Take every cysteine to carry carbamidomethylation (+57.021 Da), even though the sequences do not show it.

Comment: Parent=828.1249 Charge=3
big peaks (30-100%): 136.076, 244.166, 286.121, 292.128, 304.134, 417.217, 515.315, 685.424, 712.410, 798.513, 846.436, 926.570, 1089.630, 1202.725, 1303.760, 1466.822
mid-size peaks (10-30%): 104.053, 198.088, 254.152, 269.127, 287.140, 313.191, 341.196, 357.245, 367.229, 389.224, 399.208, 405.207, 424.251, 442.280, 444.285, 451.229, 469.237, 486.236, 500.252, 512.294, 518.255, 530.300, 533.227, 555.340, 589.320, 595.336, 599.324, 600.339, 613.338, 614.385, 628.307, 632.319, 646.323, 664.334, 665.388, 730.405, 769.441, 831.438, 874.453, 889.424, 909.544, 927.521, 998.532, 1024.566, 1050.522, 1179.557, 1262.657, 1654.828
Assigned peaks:
y2 +PK: 244.17
y3 +L: 357.25
y4 +S: 444.29
y5 +A: 515.32
y6 +V: 614.39
y7 +A: 685.42
y8 +L: 798.51
y9 +Q: 926.57
y10 +Y: 1089.63
y11 +I: 1202.73
y12 +T: 1303.76
y13 +Y: 1466.82
y14 2+ +A: 769.44
b3 +ATM: 304.13
b4 +I: 417.22
b5 +L: 530.30
b7 +TV: 730.41
y9-NH3: 909.54
y20-H2O 2+: 1024.57
b3-H2O: 286.12
b4-H2O: 399.21
b5-H2O: 512.29
b6-H2O: 613.34
b7-H2O: 712.41
b11-H2O: 998.53
b13-H2O: 1262.66
a4: 389.22
internal YQ: 292.13
M immonium: 104.05
Y immonium: 136.08
Best hit: ATMILTVGGTAYTIYQLAVASLPK
Conf.: 99%
Modified residues: none
Molecular formula: C114H188N26O33S
Error: -1.0 ppm
Share of listed intensity explained: 65%
Cleavages seen: 17 of 23
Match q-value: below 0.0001

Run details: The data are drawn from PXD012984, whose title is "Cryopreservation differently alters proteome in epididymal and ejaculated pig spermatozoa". Source organism: Sus scrofa domesticus. Sample conditions: material: spermatozoa. The digest was prepared with trypsin. Recorded on TripleTOF 5600.